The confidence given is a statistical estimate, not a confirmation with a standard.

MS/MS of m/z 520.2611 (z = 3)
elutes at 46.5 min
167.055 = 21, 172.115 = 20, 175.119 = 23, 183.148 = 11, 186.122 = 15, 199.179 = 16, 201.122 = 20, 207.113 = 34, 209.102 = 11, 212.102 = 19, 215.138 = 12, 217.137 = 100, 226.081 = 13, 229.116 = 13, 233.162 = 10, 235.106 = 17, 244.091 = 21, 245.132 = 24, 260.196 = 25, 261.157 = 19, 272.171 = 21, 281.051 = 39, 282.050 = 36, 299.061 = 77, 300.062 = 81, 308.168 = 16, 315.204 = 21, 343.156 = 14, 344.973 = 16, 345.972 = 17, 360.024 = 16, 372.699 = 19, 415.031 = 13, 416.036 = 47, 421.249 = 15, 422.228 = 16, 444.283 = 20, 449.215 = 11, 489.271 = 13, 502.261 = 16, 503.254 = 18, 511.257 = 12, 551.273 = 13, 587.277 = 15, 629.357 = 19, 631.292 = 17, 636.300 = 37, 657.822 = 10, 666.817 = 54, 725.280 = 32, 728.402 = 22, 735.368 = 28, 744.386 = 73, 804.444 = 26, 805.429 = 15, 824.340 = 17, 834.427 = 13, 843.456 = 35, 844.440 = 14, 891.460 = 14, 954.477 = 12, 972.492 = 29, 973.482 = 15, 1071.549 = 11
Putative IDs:
1. MLENVEVN[Deamidated]GEKPAK	99%
Modified residues: deamidation on N8
Molecular formula: C66H111N17O24S
Calculated mass: 1557.7709 Da
Error: -6.0 ppm
Cleavages seen: 7 of 13
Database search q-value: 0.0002
Neutral mass: 1557.761 Da
Peak identities: 201.122 y(2)-NH3, 217.137 a(2), 245.132 b(2), 315.204 y(3), 343.156 int. ENV, 372.699 y(7)(2+), 422.228 y(8)(2+), 587.277 b(5), 629.357 y(6), 657.822 y(12)(2+), 744.386 y(7), 843.456 y(8), 954.477 y(9)-H2O, 972.492 y(9), 1071.549 y(10)

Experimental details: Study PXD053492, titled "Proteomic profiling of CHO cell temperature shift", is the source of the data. The biological material was derived from Cricetulus griseus. Recorded for this sample: strain: CHO-K1 (monoclonal antibody producing); material: cells; medium: SFM-II; treatment: 37 °C (no shift). The digest was prepared with trypsin. Instrument used: Orbitrap Eclipse. Fragmentation used: HCD.